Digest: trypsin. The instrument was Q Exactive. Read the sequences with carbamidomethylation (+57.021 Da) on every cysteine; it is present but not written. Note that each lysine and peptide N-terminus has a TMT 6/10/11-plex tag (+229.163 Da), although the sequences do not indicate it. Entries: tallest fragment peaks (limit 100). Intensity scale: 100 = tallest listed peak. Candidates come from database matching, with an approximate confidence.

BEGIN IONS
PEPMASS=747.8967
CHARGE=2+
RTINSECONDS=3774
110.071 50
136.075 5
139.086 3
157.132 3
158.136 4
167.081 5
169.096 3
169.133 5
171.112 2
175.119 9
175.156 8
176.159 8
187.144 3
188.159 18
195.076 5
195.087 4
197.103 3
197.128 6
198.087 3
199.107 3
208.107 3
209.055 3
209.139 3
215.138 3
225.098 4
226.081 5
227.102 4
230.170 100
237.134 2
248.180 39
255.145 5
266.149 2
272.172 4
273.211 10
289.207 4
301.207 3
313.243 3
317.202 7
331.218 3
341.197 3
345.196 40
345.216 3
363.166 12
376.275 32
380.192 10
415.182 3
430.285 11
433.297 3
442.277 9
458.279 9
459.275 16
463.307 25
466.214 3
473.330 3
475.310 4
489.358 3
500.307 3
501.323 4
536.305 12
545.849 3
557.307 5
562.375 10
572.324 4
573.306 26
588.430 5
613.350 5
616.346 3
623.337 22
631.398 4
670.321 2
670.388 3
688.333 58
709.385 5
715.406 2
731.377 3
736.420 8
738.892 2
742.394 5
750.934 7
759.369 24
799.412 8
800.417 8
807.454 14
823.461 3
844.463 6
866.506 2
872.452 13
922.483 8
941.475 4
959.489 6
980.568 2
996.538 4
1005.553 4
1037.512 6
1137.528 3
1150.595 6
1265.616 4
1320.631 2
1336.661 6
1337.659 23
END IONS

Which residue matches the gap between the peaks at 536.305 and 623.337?
The gap is 87.032, which matches serine (S), residue mass 87.032.

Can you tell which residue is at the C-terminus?
Lysine (K)

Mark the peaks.
230.170: tag ion, 688.333: b4, 345.196: b1, 376.275: y1, 573.306: b3, 759.369: b5, 623.337: y3, 807.454: y5, 872.452: b6, 536.305: y2, 430.285: a2, 458.279: b2, 736.420: y4, 922.483: y6, 317.202: a1, 1037.512: y7, 959.489: b7, 1150.595: y8, 844.463: a6, 941.475: b7-H2O, 731.377: a5, 415.182: LDDA internal, 670.321: b4-H2O, 738.892: prec-H2O++

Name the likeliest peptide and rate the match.
DLDDALSCK (very strong, 99%)

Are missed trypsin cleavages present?
None present.

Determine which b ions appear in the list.
b1, b2, b3, b4, b5, b6 and b7.

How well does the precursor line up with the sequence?
Theoretical m/z 747.8973; mass error -0.9 ppm.

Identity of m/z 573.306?
The signal at m/z 573.306 is annotated b3: the first 3 residues (DLD), charge 1+.